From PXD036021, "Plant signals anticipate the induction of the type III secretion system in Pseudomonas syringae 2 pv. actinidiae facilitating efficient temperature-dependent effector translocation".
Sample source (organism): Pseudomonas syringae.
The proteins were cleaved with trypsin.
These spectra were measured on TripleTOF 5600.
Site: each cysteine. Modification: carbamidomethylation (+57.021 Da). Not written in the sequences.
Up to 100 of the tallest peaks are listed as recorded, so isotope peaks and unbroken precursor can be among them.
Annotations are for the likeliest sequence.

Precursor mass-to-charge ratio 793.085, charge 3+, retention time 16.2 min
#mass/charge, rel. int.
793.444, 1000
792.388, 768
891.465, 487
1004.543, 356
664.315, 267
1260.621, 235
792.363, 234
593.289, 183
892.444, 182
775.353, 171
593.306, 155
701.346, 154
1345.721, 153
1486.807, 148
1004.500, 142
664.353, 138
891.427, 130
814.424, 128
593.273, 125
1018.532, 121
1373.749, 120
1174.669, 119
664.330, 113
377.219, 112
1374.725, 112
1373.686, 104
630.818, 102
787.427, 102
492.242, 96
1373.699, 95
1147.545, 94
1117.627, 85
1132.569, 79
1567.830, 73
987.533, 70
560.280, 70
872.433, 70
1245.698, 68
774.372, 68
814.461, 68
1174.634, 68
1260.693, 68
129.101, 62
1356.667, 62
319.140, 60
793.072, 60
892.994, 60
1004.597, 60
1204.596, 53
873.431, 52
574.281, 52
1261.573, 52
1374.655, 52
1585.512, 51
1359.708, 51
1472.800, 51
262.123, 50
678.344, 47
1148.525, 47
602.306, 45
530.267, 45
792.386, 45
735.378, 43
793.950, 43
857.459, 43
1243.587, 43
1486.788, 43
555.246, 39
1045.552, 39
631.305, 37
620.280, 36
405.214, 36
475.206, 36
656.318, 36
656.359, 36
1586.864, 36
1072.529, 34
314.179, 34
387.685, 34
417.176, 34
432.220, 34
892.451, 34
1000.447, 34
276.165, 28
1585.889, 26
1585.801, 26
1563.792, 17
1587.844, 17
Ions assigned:
- y8, 891.465
- y9, 1004.543
- b13, 1260.621
- y5, 593.289
- y7-NH3, 775.353
- b12-H2O²⁺, 593.306
- b7, 701.346
- a14, 1345.721
- b8, 814.424
- b10, 1018.532
- y6, 664.330
- y3, 377.219
- b13²⁺, 630.818
- y4, 492.242
- b14, 1373.699
- y10, 1117.627
- b11, 1132.569
- b16-H2O, 1567.830
- y12, 1245.698
- y7-H2O, 774.372
- y11, 1174.634
- b14-NH3, 1356.667
- internal GFN, 319.140
- b18²⁺, 892.994
- y13, 1359.708
- b14-H2O²⁺, 678.344
- b12²⁺, 602.306
- b15-NH3²⁺, 735.378
- b17²⁺, 857.459
- b13-NH3, 1243.587
- b15, 1486.788
- y4-NH3, 475.206
- y7-H2O²⁺, 387.685
- y2, 276.165
- b16, 1585.889
- y15, 1563.792
Leading candidate: IKGDDTAIGFNAGILVQATDTTR, probability 99%
Explained intensity: 41% | Species: Pseudomonas syringae | Precursor neutral mass: 2376.233 Da